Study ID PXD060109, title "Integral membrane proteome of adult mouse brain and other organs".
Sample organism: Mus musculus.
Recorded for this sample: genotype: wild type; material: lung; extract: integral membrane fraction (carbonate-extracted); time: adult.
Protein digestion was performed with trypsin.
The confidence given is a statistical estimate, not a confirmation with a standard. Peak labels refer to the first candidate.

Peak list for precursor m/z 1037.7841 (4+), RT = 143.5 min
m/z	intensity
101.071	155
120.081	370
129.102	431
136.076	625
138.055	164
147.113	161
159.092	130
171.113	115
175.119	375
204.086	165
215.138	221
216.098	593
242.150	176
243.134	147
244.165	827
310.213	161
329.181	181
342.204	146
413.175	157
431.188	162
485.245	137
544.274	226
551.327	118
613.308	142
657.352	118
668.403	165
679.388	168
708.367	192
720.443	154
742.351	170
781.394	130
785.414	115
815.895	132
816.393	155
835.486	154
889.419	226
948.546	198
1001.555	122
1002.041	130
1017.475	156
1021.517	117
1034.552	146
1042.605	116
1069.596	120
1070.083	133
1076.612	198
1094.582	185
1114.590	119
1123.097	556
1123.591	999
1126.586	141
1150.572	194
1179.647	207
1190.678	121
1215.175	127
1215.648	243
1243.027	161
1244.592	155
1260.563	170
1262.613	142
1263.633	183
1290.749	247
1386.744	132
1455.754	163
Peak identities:
y1 +K	147.113
y2 +P	244.165
y12	1455.754
b2 +SQ	216.098
b4 +SQ	431.188
b5 +I	544.274
b6 +L	657.352
b7 +Q	785.414
y1-18	129.102
b4-18	413.175
IGA internal	242.150
SQI internal	329.181
immonium Q	101.071
immonium F	120.081
immonium Y	136.076
Candidates:
  SQSQILQTNYVDYLDELALEIGAKP[+15.9949]DFVSLFFKDPK | outside chance, 30%
Measured neutral mass: 4147.107 Da